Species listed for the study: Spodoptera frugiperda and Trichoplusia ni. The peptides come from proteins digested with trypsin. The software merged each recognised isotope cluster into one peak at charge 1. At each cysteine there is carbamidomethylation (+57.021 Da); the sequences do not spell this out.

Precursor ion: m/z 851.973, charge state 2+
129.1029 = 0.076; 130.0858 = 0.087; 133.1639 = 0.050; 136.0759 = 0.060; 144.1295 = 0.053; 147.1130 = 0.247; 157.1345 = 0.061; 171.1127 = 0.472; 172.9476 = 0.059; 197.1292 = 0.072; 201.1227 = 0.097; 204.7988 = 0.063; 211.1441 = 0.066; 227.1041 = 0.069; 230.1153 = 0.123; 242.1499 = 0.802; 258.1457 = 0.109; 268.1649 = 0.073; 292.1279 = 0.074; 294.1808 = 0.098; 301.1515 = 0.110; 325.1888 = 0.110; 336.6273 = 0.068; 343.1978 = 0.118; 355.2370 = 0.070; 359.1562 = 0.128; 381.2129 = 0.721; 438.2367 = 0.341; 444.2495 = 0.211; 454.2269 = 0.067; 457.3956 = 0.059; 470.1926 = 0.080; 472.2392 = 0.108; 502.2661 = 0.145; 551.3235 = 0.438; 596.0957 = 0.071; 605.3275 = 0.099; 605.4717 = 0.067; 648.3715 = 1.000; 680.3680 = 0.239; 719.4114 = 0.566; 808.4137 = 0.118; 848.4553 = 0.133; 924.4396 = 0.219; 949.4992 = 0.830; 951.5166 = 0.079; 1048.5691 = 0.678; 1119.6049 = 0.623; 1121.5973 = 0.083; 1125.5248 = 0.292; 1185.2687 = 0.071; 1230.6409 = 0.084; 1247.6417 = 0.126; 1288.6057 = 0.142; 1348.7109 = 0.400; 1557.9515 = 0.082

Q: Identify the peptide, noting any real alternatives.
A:
1. VAALTQAVTEAPIYQK (confidence 99%)

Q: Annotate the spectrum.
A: 147.1130: y1 +K | 438.2367: y3 +YQ | 551.3235: y4 +I | 648.3715: y5 +P | 719.4114: y6 +A | 848.4553: y7 +E | 949.4992: y8 +T | 1048.5691: y9 +V | 1119.6049: y10 +A | 1348.7109: y12 +TQ | 171.1127: b2 +VA | 242.1499: b3 +A | 355.2370: b4 +L | 129.1029: y1-H2O | 130.0858: y1-NH3 | 258.1457: y2-NH3 | 1230.6409: y11-NH3 | 201.1227: int VT | 211.1441: int PI | 230.1153: int TQ | 292.1279: int YQ | 301.1515: int TQA | 325.1888: int LTQ-H2O | 343.1978: int LTQ | 502.2661: int PIYQ | 136.0759: immonium Y

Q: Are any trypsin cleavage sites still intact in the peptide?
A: No missed cleavages.

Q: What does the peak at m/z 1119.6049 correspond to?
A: mz=1119.6049; ion=y10; description=the last 10 residues (AVTEAPIYQK), charge 1+

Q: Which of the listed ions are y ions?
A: y1, y3, y4, y5, y6, y7, y8, y9, y10 and y12.

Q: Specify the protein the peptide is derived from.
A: SFRICE_000077 (LOC118278468, A0A2H1X2V1, Spodoptera frugiperda), residues 225 to 240 (other genes whose proteins hold it: 1).